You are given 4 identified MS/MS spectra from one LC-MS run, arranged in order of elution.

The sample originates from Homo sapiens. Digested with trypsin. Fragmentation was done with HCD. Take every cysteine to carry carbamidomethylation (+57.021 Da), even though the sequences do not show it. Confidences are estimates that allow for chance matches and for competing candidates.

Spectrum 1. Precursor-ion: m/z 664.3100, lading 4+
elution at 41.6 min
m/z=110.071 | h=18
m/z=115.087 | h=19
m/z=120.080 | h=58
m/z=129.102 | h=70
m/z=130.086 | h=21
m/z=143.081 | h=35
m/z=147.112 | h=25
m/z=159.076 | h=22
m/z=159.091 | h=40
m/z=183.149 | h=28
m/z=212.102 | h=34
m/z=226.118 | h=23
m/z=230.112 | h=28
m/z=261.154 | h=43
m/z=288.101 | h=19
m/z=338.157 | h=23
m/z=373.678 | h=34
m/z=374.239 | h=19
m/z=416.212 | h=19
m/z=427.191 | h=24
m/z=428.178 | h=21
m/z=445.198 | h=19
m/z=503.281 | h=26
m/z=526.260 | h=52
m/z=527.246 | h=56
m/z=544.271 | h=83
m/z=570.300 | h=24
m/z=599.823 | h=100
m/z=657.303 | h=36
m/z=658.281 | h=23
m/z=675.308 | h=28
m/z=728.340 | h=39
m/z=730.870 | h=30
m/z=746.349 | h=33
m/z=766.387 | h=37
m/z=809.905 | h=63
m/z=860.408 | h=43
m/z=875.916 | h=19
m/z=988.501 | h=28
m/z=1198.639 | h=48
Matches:
#1 QSTQVMAASMSAFDPLKNQDEINK via the M+1 peak: probable, 90%
Theoretical neutral mass: 2652.2524 Da | Bonds covered: 14 of 23 | Protein match: Protein TFG (TFG, Q92734) | Position in protein: 156-179 | Taxon: Homo sapiens | Residues the ladder does not order: Q1-Q4, A8-M10, F13-D14, P15-L16, N18-D20
Annotated peaks:
y1: 147.112
y2: 261.154
y3: 374.239
y4: 503.281
y7: 860.408
y8: 988.501
y10: 1198.639
y10(2+): 599.823
y12(2+): 730.870
y13(2+): 766.387
y14(2+): 809.905
b4: 445.198
b5: 544.271
b6: 675.308
b7: 746.349
y1-18: 129.102
y1-17: 130.086
b4-18: 427.191
b4-17: 428.178
b5-18: 526.260
b5-17: 527.246
b6-18: 657.303
b6-17: 658.281
b7-18: 728.340
int. AA-28: 115.087
int. AA: 143.081
int. AS: 159.076
int. TQ-18: 212.102
int. TQ: 230.112
int. STQV: 416.212
imm(F): 120.080

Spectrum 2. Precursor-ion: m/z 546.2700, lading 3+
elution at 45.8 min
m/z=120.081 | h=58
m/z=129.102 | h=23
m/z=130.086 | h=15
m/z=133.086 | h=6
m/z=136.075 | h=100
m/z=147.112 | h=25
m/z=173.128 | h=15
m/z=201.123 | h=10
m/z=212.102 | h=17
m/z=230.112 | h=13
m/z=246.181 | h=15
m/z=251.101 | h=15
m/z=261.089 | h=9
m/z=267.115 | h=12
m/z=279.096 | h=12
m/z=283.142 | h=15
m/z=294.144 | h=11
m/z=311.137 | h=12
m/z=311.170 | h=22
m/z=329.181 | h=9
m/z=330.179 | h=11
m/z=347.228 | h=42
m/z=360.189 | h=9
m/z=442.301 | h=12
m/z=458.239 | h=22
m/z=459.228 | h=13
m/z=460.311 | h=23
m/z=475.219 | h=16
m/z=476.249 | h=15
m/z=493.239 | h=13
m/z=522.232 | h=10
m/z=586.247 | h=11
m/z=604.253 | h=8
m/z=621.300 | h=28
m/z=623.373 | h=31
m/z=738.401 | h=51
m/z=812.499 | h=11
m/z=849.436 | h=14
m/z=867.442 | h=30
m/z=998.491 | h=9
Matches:
#1 QTVFYMEDYLTVK: probable, 90%
Theoretical neutral mass: 1635.7854 Da | Mass error: +1.7 ppm | Bonds covered: 11 of 12 | Protein match: Protein arginine N-methyltransferase 1 (PRMT1, Q99873) | Position in protein: 314-326 | Taxon: Homo sapiens | Residues the ladder does not order: Q1-T2
Annotated peaks:
y1: 147.112
y2: 246.181
y3: 347.228
y4: 460.311
y5: 623.373
y6: 738.401
y7: 867.442
y8: 998.491
b2: 230.112
b3: 329.181
b4: 476.249
y1-18: 129.102
y1-17: 130.086
y4-18: 442.301
y7-18: 849.436
b2-18: 212.102
b3-18: 311.170
b4-18: 458.239
b5-18: 621.300
int. TV-28: 173.128
int. TV: 201.123
int. DY-28: 251.101
int. ME: 261.089
int. DY: 279.096
int. FY-28: 283.142
int. FY: 311.137
imm(F): 120.081
imm(Y): 136.075

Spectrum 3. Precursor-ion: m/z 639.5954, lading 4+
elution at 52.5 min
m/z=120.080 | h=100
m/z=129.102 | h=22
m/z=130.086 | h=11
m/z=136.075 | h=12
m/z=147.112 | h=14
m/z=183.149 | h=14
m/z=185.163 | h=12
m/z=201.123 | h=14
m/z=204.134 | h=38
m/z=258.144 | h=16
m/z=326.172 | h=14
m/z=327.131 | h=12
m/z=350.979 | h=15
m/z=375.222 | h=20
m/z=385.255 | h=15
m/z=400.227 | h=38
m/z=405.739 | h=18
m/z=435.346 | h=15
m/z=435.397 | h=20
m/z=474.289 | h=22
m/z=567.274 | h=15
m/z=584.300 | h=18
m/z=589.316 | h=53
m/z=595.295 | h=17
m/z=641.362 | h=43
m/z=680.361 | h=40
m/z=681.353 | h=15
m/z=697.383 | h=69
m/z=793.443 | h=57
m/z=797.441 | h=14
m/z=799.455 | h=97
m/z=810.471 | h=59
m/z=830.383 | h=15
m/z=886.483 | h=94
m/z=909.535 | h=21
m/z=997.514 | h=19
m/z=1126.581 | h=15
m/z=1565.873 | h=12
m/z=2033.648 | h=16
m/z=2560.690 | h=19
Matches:
#1 LGANEVLLVVGGFGSQQSPIDVVEK: probable, 90%
Theoretical neutral mass: 2554.3643 Da | Mass error: -4.6 ppm | Bonds covered: 10 of 24 | Protein match: Kelch-like protein 12 (KLHL12, Q53G59) | Position in protein: 277-301 | Taxon: Homo sapiens | Residues the ladder does not order: L1-V6, V10-Q17, P19-I20, V23-E24
Annotated peaks:
y1: 147.112
y3: 375.222
y4: 474.289
y5: 589.316
y7: 799.455
y7(2+): 400.227
y8: 886.483
b6: 584.300
b7: 697.383
b8: 810.471
b9: 909.535
y1-18: 129.102
y1-17: 130.086
y2-18: 258.144
y9-17: 997.514
b6-17: 567.274
b7-17: 680.361
b8-17: 793.443
int. PID: 326.172
imm(F): 120.080

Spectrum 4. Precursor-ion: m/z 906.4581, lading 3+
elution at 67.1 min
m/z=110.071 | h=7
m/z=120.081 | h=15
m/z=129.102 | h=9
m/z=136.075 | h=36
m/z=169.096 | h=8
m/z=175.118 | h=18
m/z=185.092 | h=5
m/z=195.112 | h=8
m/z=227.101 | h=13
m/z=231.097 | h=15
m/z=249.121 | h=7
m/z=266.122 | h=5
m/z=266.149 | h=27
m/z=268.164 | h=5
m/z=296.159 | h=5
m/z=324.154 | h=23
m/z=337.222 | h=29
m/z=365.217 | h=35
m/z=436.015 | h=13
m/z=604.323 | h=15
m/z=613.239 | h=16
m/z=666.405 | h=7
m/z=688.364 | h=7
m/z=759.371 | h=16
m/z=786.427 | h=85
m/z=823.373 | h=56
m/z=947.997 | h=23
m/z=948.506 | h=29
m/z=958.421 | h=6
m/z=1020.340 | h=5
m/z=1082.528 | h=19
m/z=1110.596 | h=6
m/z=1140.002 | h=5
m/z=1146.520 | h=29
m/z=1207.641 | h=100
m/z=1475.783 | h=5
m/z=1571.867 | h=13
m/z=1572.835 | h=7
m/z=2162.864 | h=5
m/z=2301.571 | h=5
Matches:
#1 HQM(+15.99)AEPLPPEPPAVPSEVELQHLR: probable, 90%
Theoretical neutral mass: 2716.3643 Da | Mass error: -4.3 ppm | Bonds covered: 8 of 23 | Residues the ladder does not order: H1-Q2, M3-E5, P6-L7, P8-E10, P11-V14, S16-E19, L20-L23
Annotated peaks:
y1: 175.118
y5: 666.405
y9: 1110.596
y10: 1207.641
y10(2+): 604.323
y14: 1571.867
y14(2+): 786.427
y17(2+): 947.997
b2: 266.122
b5: 613.239
b7: 823.373
b10: 1146.520
b7-64: 759.371
b10-64: 1082.528
int. PA: 169.096
int. PS: 185.092
int. PP: 195.112
int. EP: 227.101
int. PPA: 266.149
int. PAV: 268.164
int. PPE: 324.154
int. PPAV: 365.217
imm(H): 110.071
y17(2+) iso1: 948.506